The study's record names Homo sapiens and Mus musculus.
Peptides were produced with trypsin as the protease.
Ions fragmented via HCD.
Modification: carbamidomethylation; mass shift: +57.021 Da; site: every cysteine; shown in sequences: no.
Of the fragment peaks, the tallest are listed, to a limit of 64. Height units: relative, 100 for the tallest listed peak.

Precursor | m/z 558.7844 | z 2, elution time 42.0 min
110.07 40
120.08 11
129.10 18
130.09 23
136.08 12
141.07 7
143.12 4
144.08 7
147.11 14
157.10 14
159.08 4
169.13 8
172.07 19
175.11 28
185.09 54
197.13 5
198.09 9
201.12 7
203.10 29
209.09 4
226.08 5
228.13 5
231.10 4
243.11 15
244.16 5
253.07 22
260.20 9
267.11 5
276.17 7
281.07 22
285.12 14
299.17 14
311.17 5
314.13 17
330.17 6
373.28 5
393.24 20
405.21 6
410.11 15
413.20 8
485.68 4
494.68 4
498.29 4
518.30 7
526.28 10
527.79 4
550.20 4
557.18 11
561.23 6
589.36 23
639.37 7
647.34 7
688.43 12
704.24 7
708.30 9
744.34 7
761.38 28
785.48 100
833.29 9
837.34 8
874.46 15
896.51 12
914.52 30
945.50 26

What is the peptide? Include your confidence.
1. (+43.01)-QALNEIETR	90%

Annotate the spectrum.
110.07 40 ?
120.08 11 ?
129.10 18 ?
130.09 23 ?
136.08 12 ?
141.07 7 ?
143.12 4 ?
144.08 7 a1
147.11 14 ?
157.10 14 ?
159.08 4 ?
169.13 8 ?
172.07 19 b1
175.11 28 ?
185.09 54 ?
197.13 5 ?
198.09 9 ?
201.12 7 ?
203.10 29 ?
209.09 4 ?
226.08 5 b2-NH3
228.13 5 ?
231.10 4 ?
243.11 15 b2
244.16 5 ?
253.07 22 ?
260.20 9 ?
267.11 5 ?
276.17 7 y2
281.07 22 ?
285.12 14 ?
299.17 14 ?
311.17 5 ?
314.13 17 ?
330.17 6 ?
373.28 5 ?
393.24 20 ?
405.21 6 y3
410.11 15 ?
413.20 8 ?
485.68 4 ?
494.68 4 ?
498.29 4 ?
518.30 7 y4
526.28 10 ?
527.79 4 ?
550.20 4 ?
557.18 11 ?
561.23 6 ?
589.36 23 ?
639.37 7 ?
647.34 7 y5
688.43 12 ?
704.24 7 ?
708.30 9 ?
744.34 7 y6-NH3
761.38 28 y6
785.48 100 ?
833.29 9 ?
837.34 8 ?
874.46 15 y7
896.51 12 ?
914.52 30 ?
945.50 26 y8

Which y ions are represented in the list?
y2, y3, y4, y5, y6, y7 and y8.

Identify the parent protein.
Syntaxin-1B (STX1B, P61266, Homo sapiens), residues 189 to 197 (shared; other genes: 1).